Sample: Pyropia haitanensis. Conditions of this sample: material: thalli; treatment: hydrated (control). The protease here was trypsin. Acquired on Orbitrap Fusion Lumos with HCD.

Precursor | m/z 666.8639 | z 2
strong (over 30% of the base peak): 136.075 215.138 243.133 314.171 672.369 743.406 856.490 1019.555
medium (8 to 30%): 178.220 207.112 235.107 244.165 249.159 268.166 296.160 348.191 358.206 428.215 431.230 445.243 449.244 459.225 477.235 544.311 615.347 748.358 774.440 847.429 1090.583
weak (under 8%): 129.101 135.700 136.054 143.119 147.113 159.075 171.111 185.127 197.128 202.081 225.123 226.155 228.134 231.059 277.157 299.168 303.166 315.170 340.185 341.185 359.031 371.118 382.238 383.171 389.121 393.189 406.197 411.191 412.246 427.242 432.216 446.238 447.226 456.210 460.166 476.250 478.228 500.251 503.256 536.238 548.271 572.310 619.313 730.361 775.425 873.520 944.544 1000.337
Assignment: ELAYLAGAVSNPK
Assignment confidence: firm, 99%
Close rivals: none
Modifications: none
Calculated monoisotopic mass: 1331.7085 Da
Matched intensity: 76%
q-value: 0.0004
Labelled peaks: 743.406 y8, 672.369 y7, 856.490 y9, 215.138 a2, 136.075 imm(Y), 314.171 b3, 1019.555 y10, 243.133 b2, 1090.583 y11, 445.243 y4, 244.165 y2, 459.225 b4-H2O, 296.160 b3-H2O, 544.311 y5, 358.206 y3, 235.107 int. AY, 348.191 int. LAY, 207.112 int. AY-CO, 428.215 y4-NH3, 249.159 int. YL-CO, 477.235 b4, 615.347 y6, 225.123 b2-H2O, 277.157 int. YL, 341.185 y3-NH3, 572.310 b5-H2O, 147.113 y1, 185.127 int. LA, 226.155 y2-H2O, 202.081 int. SN, 299.168 y6-H2O(2+), 228.134 int. GAV, 129.101 y1-H2O, 143.119 int. AV-CO, 171.111 int. AV